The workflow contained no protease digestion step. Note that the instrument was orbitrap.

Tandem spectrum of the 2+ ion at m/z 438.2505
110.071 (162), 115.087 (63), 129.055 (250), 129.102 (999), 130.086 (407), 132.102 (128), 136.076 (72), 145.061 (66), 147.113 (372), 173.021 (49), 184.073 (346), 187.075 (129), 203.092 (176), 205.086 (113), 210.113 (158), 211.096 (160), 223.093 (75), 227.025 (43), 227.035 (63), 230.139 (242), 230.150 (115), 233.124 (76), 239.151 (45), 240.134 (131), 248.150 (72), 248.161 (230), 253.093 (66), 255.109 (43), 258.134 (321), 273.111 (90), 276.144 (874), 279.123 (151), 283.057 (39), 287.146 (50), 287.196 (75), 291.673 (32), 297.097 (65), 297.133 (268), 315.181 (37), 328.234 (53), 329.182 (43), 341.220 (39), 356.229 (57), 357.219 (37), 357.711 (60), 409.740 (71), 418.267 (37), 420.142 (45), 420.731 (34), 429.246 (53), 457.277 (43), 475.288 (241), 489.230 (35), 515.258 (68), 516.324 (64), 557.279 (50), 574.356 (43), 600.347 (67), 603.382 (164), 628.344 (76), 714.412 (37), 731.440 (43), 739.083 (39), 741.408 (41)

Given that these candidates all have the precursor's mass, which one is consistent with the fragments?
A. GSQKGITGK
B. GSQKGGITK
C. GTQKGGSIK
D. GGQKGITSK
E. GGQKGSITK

It's B: GSQKGGITK.

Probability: 0.99
Fragment annotation: 129.10 = y1-H2O, 130.09 = y1-NH3, 145.06 = b2, 147.11 = y1, 230.15 = y2-H2O, 248.16 = y2, 255.11 = b3-H2O, 258.13 = b6++, 329.18 = internal GGIT, 356.23 = internal KGGI, 357.22 = y7-H2O++, 357.71 = y7-NH3++, 409.74 = y8++, 418.27 = y4, 429.25 = parent-H2O++, 457.28 = y5-H2O, 475.29 = y5, 515.26 = b6, 600.35 = a7, 603.38 = y6, 628.34 = b7, 714.41 = y7-NH3, 731.44 = y7